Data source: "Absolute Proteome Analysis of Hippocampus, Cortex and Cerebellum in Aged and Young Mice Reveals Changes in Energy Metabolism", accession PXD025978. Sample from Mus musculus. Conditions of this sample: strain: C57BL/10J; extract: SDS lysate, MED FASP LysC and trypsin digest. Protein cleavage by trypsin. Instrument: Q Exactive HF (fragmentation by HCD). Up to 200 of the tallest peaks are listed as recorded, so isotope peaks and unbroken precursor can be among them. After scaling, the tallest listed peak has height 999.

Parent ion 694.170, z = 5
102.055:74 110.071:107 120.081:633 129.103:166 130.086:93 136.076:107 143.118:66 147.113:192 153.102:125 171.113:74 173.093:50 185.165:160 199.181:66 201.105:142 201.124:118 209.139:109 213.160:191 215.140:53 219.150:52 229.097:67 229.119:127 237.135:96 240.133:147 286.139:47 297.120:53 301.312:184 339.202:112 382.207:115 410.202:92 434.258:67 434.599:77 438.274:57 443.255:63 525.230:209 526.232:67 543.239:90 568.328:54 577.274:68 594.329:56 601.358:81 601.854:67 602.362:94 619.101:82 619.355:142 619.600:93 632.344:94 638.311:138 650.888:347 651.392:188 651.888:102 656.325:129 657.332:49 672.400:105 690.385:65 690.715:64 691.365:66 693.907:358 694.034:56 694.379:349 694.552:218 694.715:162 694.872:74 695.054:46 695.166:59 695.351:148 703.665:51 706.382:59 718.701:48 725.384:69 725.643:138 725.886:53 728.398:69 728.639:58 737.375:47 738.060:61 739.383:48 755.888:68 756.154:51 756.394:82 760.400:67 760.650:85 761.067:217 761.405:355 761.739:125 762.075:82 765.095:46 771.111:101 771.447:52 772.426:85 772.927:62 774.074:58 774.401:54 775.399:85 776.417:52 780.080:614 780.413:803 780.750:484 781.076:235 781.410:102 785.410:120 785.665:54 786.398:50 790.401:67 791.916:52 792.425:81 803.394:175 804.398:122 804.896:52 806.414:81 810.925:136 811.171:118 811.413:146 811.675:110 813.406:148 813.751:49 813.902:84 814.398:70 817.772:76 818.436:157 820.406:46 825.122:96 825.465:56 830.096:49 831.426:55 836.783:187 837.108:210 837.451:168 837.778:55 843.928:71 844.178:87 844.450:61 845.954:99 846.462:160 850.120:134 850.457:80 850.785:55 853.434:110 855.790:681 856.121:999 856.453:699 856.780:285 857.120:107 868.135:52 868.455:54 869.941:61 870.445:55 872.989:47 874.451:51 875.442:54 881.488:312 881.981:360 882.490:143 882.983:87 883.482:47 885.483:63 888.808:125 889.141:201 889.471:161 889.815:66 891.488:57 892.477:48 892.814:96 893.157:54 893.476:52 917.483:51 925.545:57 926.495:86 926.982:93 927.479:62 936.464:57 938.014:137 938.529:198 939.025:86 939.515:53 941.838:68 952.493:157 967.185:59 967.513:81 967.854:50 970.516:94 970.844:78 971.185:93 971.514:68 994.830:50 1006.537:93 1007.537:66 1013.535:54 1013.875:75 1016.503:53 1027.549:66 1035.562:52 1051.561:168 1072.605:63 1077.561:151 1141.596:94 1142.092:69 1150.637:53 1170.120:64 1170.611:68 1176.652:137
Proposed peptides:
#1 EAGGIDLFVGGIGPDGHIAFNEPGSSLVSRTRLK: 0.99
Formula: C153H244N44O48
Theoretical neutral mass: 3465.8005 Da
Share of listed intensity explained: 48%
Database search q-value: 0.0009
Protein: Glucosamine-6-phosphate deaminase 2 (Gnpda2, Q9CRC9)
Observed mass: 3465.814 Da
Order taken from the database: E1-G4, I5-D6, P14-D15, N21-E22, G24-L33
Identified fragments: 102.06 is a1, 110.07 is immonium H, 120.08 is immonium F, 129.10 is y1-18, 130.09 is y1-17, 143.12 is int GI-28, 147.11 is y1, 171.11 is int GI, 173.09 is a2, 185.17 is int LV-28, 201.12 is int SL, 213.16 is int LV, 229.12 is int ID, 286.14 is int GID, 297.12 is b4-18, 410.20 is b5-18, 434.26 is y12^3, 525.23 is b6-18, 526.23 is b6-18 13C, 543.24 is b6, 602.36 is y11^2, 638.31 is b7-18, 650.89 is y12^2, 651.39 is y12^2 13C, 651.89 is y12^2 13C2, 656.33 is b7, 657.33 is b7 13C, 690.39 is y19^3, 690.72 is y19^3 13C, 761.07 is y21^3, 761.41 is y21^3 13C, 761.74 is y21^3 13C2, 762.08 is y21^3 13C3, 772.43 is y14^2, 772.93 is y14^2 13C, 775.40 is a8, 780.08 is y22^3, 780.41 is y22^3 13C, 780.75 is y22^3 13C2, 803.39 is b8, 804.40 is b8 13C, 817.77 is y23^3, 836.78 is y24^3, 845.95 is y15^2, 846.46 is y15^2 13C, 853.43 is b18^2, 855.79 is y25^3, 856.12 is y25^3 13C, 856.45 is y25^3 13C2, 856.78 is y25^3 13C3, 881.49 is y16^2, 888.81 is y26^3, 889.14 is y26^3 13C, 889.47 is y26^3 13C2, 938.01 is y17^2, 1006.54 is y18^2, 1016.50 is b11, 1051.56 is y30^3